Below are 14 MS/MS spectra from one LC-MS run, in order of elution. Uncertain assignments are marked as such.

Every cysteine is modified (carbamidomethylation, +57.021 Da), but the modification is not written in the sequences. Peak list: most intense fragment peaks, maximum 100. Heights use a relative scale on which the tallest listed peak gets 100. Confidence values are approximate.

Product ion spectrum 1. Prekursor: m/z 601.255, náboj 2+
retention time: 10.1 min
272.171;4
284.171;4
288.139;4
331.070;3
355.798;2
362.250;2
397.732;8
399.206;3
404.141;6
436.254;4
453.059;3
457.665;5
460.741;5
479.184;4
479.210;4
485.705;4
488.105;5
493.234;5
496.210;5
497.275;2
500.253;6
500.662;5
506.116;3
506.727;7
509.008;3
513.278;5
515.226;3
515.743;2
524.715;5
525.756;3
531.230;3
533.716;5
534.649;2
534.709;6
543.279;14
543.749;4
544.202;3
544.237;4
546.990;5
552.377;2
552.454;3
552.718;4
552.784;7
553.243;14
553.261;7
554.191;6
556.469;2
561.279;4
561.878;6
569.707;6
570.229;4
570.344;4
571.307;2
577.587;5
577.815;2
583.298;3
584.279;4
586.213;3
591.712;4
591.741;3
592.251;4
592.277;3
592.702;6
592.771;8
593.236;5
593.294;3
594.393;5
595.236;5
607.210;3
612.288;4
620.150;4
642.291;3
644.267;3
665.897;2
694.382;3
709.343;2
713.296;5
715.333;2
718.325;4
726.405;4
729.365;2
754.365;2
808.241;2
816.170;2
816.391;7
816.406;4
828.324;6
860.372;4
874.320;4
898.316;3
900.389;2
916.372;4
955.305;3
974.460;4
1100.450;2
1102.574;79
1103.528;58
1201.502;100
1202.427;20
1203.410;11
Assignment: TWSNS[Phospho]RGEGK
Confidence in the match: 0.75
Next best: TWS[Phospho]NSRGEGK [0.05]
Identified fragments for the leading candidate:
288.139 → b2
479.210 → b9-H3PO4++
592.251 → precursor-H2O++
713.296 → y6
729.365 → y7-H3PO4
816.391 → y8-H3PO4
900.389 → b8-H3PO4
1100.450 → y9
1201.502 → precursor

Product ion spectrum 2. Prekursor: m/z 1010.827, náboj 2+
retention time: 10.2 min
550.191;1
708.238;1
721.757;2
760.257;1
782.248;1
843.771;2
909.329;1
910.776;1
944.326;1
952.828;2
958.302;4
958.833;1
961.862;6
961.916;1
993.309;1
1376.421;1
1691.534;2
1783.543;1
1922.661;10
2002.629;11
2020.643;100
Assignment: unknown

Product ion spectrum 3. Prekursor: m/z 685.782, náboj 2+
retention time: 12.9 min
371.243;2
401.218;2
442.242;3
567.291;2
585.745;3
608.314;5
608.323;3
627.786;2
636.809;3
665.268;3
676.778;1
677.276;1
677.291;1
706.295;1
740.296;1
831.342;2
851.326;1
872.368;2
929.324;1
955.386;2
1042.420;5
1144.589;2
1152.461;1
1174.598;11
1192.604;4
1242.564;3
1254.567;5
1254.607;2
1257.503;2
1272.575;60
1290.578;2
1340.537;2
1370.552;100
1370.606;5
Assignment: no confident match

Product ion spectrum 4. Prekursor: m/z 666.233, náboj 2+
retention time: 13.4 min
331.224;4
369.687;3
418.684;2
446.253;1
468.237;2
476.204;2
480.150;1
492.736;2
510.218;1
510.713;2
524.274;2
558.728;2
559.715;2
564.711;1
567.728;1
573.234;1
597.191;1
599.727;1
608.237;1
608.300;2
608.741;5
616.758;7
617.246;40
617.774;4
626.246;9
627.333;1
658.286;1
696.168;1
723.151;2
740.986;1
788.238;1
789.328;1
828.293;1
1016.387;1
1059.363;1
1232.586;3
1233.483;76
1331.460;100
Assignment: no peptide assigned

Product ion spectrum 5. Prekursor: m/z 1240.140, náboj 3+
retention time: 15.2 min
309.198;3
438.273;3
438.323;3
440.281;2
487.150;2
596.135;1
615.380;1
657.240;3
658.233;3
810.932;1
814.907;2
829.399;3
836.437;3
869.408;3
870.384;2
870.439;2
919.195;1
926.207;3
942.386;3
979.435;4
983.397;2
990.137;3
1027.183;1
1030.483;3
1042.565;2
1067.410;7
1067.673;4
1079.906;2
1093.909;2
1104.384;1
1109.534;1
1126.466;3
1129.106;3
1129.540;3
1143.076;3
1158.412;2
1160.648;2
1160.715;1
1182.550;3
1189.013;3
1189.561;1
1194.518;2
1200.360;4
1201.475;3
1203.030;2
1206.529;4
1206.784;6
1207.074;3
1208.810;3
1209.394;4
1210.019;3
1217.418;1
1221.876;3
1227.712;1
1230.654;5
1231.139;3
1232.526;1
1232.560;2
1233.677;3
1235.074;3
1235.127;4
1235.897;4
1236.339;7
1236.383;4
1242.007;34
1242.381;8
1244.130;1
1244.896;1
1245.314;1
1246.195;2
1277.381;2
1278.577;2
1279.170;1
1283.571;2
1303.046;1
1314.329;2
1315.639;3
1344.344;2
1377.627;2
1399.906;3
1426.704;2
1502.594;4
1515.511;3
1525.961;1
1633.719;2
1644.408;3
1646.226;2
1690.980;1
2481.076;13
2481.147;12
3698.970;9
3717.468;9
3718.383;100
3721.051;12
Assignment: not identified

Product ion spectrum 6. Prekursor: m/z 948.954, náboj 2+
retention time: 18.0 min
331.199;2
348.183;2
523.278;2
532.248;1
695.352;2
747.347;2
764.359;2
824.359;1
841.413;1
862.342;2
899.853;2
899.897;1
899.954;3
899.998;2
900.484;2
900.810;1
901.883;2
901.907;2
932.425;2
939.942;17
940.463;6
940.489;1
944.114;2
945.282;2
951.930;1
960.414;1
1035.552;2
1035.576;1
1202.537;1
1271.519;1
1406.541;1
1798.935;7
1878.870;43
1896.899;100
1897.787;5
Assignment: QQNVPGAS[Phospho]GALHPQLDGK
Confidence in the match: 0.60
Identified fragments:
695.352 → b7
764.359 → b8-H3PO4
862.342 → b8
899.954 → precursor-H3PO4++
939.942 → precursor-H2O++
1035.552 → y10
1202.537 → y11
1896.899 → precursor

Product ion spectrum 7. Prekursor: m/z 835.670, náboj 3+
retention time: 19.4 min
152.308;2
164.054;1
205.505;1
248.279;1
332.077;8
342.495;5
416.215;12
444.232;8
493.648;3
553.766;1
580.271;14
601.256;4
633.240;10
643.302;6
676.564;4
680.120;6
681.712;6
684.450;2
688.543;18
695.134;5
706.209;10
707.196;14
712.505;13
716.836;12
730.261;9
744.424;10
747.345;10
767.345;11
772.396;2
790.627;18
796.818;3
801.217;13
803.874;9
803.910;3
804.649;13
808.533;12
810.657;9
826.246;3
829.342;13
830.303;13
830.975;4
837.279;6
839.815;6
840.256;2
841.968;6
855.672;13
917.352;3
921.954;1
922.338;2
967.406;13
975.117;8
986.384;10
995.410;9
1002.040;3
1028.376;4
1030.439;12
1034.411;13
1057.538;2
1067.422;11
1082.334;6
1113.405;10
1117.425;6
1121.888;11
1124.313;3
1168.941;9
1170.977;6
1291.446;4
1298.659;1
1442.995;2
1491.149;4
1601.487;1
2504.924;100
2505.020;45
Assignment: no peptide assigned

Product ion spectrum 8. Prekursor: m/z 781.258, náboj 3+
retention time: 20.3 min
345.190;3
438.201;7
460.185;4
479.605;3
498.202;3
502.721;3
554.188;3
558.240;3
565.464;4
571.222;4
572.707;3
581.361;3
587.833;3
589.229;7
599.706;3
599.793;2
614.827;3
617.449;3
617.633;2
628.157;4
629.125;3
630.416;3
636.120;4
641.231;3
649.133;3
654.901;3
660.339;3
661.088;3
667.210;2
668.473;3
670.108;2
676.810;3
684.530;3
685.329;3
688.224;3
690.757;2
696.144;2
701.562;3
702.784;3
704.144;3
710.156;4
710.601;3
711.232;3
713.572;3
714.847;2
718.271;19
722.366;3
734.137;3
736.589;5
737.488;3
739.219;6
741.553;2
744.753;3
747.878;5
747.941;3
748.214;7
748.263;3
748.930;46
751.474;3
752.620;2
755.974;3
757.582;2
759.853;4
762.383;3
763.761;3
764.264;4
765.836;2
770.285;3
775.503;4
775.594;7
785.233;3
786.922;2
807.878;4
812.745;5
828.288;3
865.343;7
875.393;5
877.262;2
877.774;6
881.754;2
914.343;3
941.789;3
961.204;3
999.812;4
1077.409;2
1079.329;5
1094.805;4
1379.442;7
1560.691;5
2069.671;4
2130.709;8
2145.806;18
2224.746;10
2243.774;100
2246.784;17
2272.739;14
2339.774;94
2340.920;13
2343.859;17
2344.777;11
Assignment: unassigned

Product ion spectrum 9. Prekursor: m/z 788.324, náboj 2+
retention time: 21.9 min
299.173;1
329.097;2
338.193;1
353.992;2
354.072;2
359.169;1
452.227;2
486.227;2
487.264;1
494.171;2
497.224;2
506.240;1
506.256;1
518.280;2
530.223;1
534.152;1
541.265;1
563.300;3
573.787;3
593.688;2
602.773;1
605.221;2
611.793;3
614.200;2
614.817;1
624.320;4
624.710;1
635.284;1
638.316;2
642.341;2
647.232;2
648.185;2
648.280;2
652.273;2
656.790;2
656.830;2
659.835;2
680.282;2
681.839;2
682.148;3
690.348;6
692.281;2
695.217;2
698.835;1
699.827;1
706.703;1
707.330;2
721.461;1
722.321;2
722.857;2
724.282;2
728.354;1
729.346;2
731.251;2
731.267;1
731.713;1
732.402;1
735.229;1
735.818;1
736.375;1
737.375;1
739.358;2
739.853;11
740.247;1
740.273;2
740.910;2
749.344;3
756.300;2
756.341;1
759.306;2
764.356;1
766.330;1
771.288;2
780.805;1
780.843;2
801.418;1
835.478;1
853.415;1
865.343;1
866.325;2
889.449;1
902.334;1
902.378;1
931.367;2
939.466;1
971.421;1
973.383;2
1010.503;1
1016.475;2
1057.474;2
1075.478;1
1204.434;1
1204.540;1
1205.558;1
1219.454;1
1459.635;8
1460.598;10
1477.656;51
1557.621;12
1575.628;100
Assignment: unassigned

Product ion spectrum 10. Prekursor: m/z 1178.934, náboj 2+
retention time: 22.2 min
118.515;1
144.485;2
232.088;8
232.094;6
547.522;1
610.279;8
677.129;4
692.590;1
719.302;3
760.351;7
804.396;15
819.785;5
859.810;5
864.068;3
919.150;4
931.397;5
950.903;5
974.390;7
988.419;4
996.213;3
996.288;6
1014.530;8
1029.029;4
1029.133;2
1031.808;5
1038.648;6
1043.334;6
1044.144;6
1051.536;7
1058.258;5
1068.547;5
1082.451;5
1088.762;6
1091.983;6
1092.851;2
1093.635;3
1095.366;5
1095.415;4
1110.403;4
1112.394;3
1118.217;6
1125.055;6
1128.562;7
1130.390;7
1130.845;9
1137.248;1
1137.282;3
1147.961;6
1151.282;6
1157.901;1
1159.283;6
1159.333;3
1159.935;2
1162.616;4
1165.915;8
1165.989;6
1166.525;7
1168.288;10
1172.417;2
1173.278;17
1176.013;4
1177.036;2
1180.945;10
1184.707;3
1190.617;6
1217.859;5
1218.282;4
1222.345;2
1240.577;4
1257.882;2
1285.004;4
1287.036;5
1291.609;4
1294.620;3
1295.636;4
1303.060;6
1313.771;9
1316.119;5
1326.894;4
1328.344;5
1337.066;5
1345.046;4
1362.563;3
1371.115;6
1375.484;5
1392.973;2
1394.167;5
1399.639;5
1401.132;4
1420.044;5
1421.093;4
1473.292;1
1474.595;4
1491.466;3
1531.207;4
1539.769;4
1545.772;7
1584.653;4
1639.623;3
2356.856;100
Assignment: unassigned

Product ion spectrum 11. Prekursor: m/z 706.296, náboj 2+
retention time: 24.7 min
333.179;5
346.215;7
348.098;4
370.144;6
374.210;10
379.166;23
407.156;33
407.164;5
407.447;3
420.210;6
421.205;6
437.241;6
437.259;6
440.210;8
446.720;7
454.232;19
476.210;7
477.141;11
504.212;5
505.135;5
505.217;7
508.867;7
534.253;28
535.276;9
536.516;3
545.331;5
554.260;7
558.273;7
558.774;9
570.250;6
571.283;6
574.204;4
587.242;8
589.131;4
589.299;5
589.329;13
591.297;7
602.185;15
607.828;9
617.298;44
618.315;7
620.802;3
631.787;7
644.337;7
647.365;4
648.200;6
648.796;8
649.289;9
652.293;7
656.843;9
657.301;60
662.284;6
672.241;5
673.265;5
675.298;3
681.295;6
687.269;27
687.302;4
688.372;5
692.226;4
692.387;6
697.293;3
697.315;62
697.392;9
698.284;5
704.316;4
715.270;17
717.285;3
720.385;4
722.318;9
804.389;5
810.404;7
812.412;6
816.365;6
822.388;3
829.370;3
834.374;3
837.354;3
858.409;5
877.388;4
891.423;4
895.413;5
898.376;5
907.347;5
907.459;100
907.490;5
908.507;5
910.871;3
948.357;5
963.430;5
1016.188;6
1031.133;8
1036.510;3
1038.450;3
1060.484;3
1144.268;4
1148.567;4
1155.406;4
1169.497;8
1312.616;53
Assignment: no reliable match

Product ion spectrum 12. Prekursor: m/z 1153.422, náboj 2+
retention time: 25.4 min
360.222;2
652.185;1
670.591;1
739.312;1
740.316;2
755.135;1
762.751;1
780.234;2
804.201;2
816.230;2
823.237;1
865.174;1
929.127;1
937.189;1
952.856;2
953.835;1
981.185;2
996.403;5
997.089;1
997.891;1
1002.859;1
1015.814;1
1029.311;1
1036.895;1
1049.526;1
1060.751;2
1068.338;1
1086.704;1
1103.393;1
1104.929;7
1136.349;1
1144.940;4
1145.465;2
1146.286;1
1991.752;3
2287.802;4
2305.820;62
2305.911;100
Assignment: no peptide assigned

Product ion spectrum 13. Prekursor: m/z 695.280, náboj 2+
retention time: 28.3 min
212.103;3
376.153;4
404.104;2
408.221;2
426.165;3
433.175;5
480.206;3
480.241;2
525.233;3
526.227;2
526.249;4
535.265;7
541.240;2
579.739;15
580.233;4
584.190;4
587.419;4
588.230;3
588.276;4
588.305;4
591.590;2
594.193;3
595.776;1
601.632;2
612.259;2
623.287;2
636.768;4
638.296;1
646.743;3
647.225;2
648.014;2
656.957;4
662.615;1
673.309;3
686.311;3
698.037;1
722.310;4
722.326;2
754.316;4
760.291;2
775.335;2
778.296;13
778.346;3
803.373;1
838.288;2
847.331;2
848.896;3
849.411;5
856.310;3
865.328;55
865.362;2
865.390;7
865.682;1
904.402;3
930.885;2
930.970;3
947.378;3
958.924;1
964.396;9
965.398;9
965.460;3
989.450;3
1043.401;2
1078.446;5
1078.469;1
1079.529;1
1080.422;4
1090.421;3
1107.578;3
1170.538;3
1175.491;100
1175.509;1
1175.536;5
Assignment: unidentified

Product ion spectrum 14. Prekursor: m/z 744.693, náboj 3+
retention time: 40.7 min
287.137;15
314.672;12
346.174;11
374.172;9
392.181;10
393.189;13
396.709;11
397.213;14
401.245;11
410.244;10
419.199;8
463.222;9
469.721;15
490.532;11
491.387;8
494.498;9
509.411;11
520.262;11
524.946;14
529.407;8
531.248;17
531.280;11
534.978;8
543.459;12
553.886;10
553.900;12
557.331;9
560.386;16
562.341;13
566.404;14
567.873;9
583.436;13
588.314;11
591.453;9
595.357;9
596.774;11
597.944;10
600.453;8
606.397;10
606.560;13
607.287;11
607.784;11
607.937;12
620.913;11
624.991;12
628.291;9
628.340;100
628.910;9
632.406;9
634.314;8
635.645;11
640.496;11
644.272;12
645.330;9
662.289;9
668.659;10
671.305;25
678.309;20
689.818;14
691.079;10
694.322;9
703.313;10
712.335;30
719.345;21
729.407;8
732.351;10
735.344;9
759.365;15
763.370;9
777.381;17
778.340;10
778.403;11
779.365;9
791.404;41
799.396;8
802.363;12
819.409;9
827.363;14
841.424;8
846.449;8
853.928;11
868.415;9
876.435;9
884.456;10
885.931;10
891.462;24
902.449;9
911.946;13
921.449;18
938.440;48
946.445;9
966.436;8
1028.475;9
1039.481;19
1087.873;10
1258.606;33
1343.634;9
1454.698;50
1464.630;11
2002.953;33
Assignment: DLYANTVLSGGTTM[Oxidation]YPGIADR via the M+1 peak
Confidence in the match: 0.90
Formula: C96H151N25O34S
Residues the ladder does not order: D1-L2, N5-T6, S9-T12, G17-R21
Identified fragments:
287.137 → internal ANT
314.672 → y6++
374.172 → b3-H2O
392.181 → b3
463.222 → b4
469.721 → y8++
531.280 → y5
628.340 → y6
671.305 → y13++
678.309 → b6
719.345 → y14-NH3++
759.365 → b7-H2O
777.381 → b7
791.404 → y7
819.409 → y16-NH3++
911.946 → y18-NH3++
938.440 → y8
1039.481 → y9
1454.698 → y14
2002.953 → y19

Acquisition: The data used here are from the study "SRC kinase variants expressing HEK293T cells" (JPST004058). Sampled organism(s): Homo sapiens. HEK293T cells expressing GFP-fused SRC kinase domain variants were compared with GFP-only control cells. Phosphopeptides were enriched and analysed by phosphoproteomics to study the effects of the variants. Conditions of this sample: strain: HEK293T; material: cell lysate; extract: TiO2 phosphopeptide enrichment. Protein digestion was performed with trypsin.